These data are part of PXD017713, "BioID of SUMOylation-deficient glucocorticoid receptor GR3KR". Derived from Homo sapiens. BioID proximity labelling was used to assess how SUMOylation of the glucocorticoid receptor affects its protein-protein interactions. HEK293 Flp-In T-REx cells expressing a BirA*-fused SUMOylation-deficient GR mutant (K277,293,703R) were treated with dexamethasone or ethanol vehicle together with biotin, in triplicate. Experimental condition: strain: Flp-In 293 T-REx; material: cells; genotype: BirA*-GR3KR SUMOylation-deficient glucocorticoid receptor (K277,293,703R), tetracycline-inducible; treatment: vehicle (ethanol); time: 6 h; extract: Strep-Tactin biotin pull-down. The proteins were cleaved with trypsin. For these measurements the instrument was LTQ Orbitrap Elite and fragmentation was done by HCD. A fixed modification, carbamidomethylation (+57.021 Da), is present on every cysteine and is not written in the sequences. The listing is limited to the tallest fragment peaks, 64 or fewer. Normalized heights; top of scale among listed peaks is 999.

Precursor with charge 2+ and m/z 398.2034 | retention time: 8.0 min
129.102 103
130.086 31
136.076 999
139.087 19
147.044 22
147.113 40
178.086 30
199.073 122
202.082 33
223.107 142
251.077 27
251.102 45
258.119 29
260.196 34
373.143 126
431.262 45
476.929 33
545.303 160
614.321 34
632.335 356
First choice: YSNGNIK, probability 0.99
Modified residues: none | Formula: C34H54N10O12 | Precursor mass error: -0.0 ppm | Explained intensity: 88% | Backbone bonds with an ion: 5 of 6 | Protein: Glucocorticoid receptor (NR3C1, P04150) | Taxon: Homo sapiens
Identified fragments: y1-H2O at 129.102 | y1-NH3 at 130.086 | immonium Y at 136.076 | y1 at 147.113 | int(SN) at 202.082 | a2 at 223.107 | b2 at 251.102 | y2 at 260.196 | int(SNGN) at 373.143 | y4 at 431.262 | y5 at 545.303 | y6-H2O at 614.321 | y6 at 632.335